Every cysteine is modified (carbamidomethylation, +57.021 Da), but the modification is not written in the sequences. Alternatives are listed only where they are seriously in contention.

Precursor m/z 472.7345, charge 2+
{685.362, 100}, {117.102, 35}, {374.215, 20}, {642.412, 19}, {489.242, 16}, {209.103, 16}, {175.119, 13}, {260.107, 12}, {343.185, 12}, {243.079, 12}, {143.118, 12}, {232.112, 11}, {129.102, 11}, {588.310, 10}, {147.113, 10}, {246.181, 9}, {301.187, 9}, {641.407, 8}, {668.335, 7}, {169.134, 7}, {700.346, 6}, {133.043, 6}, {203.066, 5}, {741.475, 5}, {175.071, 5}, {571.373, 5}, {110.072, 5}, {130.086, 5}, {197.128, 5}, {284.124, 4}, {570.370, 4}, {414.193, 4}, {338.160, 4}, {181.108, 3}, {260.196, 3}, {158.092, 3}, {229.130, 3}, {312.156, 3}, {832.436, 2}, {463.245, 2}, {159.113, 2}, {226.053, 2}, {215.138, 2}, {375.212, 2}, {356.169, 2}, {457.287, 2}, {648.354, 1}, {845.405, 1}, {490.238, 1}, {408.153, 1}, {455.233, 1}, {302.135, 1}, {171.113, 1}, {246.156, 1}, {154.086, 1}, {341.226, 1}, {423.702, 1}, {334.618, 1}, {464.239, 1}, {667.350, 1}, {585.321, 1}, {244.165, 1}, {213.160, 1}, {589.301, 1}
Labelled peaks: 133.043: C(cam) immonium; 158.092: y1-NH3; 169.134: internal PV-CO; 175.119: y1; 197.128: internal PV; 229.130: y2-NH3; 232.112: a2; 246.156: y2; 260.107: b2; 312.156: internal PVD; 343.185: y6^2; 374.215: y3; 414.193: y7-H2O^2; 489.242: y4; 588.310: y5; 667.350: y6-H2O; 668.335: y6-NH3; 685.362: y6
What it could be: {"VCPVDQAR": "confident"}
Modifications: only the fixed ones | Monoisotopic mass: 943.4546 Da | Precursor mass error: -0.1 ppm | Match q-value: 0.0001 | Residues the ladder does not order: V1-C2

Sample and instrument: Protein digestion was performed with trypsin. Acquired on Q Exactive.